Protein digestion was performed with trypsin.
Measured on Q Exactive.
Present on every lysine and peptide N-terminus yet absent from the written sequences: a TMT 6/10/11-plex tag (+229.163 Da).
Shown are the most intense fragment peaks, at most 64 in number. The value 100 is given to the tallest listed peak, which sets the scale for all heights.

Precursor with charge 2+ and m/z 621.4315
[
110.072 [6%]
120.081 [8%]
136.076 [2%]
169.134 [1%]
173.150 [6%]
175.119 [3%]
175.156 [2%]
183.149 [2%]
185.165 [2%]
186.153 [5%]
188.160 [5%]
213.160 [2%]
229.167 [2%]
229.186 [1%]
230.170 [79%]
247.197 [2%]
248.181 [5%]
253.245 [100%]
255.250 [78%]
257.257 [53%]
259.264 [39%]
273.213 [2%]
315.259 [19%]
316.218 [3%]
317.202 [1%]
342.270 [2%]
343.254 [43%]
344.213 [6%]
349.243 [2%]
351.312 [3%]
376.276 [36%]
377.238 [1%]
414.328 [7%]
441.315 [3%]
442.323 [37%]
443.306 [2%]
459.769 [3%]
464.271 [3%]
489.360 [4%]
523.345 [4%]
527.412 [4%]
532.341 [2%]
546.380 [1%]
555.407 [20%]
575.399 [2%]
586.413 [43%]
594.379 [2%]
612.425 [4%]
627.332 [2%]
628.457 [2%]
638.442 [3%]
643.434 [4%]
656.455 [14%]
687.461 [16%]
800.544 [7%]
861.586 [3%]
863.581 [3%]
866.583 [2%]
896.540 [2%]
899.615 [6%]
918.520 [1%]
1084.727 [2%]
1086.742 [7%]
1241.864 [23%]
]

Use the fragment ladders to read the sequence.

The precursor ion at m/z 621.4315 carries charge 2+, so its neutral mass is 1240.848 Da.

Starting from water plus a proton (19.018), the y series reads from the C-terminus:
y1 376.276: +357.258 = K(+229.16)
y2 489.360: +113.084 = L/I
y3 586.413: +97.053 = P
y4 687.461: +101.048 = T
y5 800.544: +113.083 = L/I
y6 899.615: +99.071 = V
Interval from the last y ion to the full peptide (MH+): 342.24 = L/I with the terminal +229.16

b-ion ladder, read starting at the N-terminus, from a single proton (1.007):
b1 343.254: +342.247 = L/I with the terminal +229.16
b2 442.323: +99.069 = V
b3 555.407: +113.084 = L/I
b4 656.455: +101.048 = T
b6 866.583: +210.128 = maybe L/I + P; order not shown
Step from the last b ion to MH+ less water: 357.26 = K(+229.16)

LVITPIK, calculated mass 1240.852 Da, is the peptide that was matched. The masses do not tell L from I, so that choice is not read from the ladders.

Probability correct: 99%
Marked peaks: y1 376.276; y2 489.360; y3 586.413; y4 687.461; y5 800.544; y6 899.615; b1 343.254; b2 442.323; b3 555.407; b4 656.455; b6 866.583; b4-H2O 638.442; a1 315.259; a2 414.328; a3 527.412; a4 628.457; prec-H2O++ 612.425; prec 1241.864; cleaved tag 230.170